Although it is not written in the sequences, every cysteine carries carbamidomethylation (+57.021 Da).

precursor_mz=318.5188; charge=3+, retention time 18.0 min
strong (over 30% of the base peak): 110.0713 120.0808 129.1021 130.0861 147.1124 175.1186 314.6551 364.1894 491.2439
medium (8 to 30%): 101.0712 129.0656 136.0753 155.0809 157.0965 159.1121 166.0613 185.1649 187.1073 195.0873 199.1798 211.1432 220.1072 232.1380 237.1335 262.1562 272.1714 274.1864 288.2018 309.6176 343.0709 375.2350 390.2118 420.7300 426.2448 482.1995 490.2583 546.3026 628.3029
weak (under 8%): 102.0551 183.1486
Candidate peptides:
1. LIVHGATDK - high, 99%
Formula: C42H72N12O13; Explained intensity: 46%; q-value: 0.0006; Measured neutral mass: 952.535 Da; Order taken from the database: G5-D8
Fragment annotation: 147.1124 (y1 +K); 491.2439 (y5); 628.3029 (y6 +H); 314.6551 (y6^2+); 364.1894 (y7^2+ +V); 420.7300 (y8^2+ +I); 129.1021 (y1-H2O); 130.0861 (y1-NH3); 199.1798 (a2); 110.0713 (Imm-H)

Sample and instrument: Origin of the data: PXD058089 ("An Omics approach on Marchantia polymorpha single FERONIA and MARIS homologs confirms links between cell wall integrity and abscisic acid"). The analysed material came from Marchantia polymorpha. The sample: run type: fraction series; material: thallus with rhizoids; pooled conditions: Tak-1, Tak-2, Mpfer-1, Mpmri-1; extract: strong cation exchange fractionation; fraction: SCX fraction 8. Digest: trypsin. The instrument was Q Exactive Plus, and the fragmentation method was HCD.